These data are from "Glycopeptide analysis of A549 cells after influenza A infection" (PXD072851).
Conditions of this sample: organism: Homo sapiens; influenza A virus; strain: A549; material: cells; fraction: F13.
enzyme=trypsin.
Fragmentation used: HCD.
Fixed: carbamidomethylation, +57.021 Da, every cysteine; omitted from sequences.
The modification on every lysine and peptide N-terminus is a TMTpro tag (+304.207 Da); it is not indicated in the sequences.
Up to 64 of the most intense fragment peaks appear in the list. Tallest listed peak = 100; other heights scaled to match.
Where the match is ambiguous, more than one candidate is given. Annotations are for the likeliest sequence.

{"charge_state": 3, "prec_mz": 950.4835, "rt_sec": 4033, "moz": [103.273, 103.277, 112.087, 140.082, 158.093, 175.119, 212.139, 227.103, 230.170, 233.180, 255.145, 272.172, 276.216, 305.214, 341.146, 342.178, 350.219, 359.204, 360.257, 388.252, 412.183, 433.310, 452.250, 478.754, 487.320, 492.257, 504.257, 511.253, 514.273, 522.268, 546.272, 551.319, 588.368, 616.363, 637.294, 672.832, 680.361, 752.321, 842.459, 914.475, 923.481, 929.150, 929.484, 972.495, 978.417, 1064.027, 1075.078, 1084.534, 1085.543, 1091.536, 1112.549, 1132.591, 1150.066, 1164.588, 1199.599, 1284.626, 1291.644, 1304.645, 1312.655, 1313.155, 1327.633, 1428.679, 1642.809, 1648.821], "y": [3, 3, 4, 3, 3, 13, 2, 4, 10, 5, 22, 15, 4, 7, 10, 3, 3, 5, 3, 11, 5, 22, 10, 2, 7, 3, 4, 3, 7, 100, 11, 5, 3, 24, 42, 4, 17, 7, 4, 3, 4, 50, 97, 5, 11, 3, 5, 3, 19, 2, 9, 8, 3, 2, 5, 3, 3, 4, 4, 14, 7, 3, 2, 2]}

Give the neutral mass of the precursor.
2848.429 Da. Working: subtract the proton mass 1.00728 from the m/z, then multiply by 3.

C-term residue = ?
Arginine (R)

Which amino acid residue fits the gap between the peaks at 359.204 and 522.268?
Gap of 163.064 observed, consistent with residue mass 163.063 for tyrosine (Y).

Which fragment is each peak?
{"175.12": "y1", "272.17": "y2", "359.20": "y3", "522.27": "y4", "637.29": "y5", "752.32": "y6", "978.42": "y8", "672.83": "y11^2", "972.50": "y17^2", "1085.54": "y19^2", "1150.07": "y20^2", "1199.60": "y21^2", "452.25": "b1", "551.32": "b2", "680.36": "b3", "1091.54": "b7", "1291.64": "b9", "1164.59": "b18^2", "158.09": "y1-17", "255.15": "y2-17", "342.18": "y3-17", "504.26": "y4-18", "1327.63": "y11-17", "1428.68": "y12-17", "1642.81": "y14-17", "487.32": "b2-64", "616.36": "b3-64", "842.46": "b5-64", "929.15": "parent-64^3", "227.10": "internal EP", "341.15": "internal PEN", "412.18": "internal PENA", "511.25": "internal PENAV", "112.09": "Imm-R-17", "305.21": "intact tag", "929.48": "parent-64^3 isotope"}

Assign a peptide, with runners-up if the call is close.
M[Oxidation]VEPENAVTITPLRPEDDYSPR, probability 99%